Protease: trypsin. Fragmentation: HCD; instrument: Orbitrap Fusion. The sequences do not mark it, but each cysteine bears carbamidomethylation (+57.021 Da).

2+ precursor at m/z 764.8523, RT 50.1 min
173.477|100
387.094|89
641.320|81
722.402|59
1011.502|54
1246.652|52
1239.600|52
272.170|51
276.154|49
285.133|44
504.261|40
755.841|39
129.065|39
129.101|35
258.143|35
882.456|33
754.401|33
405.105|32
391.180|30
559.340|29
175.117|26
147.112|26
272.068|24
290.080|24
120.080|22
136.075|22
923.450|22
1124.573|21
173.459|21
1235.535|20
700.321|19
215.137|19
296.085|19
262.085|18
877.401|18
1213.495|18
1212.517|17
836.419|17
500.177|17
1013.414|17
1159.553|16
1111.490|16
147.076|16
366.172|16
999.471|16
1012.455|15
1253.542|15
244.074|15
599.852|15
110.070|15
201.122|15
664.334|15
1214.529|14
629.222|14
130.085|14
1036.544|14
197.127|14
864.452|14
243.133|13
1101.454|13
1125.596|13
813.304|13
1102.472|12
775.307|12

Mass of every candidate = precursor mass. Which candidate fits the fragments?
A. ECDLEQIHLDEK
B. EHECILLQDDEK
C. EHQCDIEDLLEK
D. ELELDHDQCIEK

Choice A, ECDLEQIHLDEK.

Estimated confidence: 99%
Identified fragments:
387.094	b3-H2O
641.320	y5
1011.502	y8
1239.600	y10
276.154	y2
504.261	y4
755.841	p-H2O^2
129.101	y1-H2O
258.143	y2-H2O
882.456	y7
754.401	y6
405.105	b3
391.180	y3
147.112	y1
272.068	b2-H2O
290.080	b2
1124.573	y9
1235.535	b10-H2O
700.321	y11^2
215.137	LE-CO internal
262.085	a2
500.177	b4-H2O
366.172	HLD internal
1253.542	b10
110.070	imm(H)
629.222	b5-H2O
130.085	y1-NH3
864.452	y7-H2O
243.133	LE internal